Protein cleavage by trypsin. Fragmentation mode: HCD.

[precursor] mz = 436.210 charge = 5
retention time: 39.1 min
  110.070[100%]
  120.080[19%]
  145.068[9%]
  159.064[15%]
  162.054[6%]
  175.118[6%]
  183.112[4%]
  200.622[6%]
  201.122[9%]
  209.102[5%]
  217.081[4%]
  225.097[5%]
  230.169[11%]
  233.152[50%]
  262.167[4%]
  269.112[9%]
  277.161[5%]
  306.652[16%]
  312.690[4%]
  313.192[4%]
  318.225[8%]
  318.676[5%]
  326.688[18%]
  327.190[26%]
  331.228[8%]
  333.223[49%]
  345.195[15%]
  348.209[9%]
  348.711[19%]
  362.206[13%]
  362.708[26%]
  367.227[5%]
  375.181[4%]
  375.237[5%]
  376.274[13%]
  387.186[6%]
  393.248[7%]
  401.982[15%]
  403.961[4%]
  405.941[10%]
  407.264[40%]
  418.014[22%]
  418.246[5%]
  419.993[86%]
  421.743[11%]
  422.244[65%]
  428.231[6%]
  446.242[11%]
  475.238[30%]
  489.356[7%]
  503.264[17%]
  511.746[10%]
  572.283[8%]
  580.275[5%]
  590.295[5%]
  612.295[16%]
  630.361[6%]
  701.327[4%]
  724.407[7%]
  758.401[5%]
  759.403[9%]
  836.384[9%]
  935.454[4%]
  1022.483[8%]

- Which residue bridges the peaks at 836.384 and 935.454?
  Observed difference: 99.070. Matching residue: valine (V). Residue mass: 99.068.

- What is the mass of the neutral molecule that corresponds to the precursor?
  2176.014 Da, the result of (m/z minus 1.00728) times 5.

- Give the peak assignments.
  [(175.118, "y1"), (475.238, "y4"), (612.295, "y5"), (306.652, "y5²⁺"), (375.181, "y6²⁺"), (836.384, "y7"), (935.454, "y8"), (1022.483, "y9"), (511.746, "y9²⁺"), (580.275, "y10²⁺"), (387.186, "y10³⁺"), (345.195, "b1"), (446.242, "b2"), (503.264, "b3"), (590.295, "b4"), (428.231, "b2-H2O"), (572.283, "b4-H2O"), (701.327, "b5-H2O"), (418.246, "a2"), (110.070, "H immonium"), (230.169, "tag ion")]

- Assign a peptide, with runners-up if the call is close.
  {"[TMT6plex]-DTGSEVEAHSVSHHGGWR": "confident, 99%"}

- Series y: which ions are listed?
  y1, y4, y5, y6, y7, y8, y9 and y10.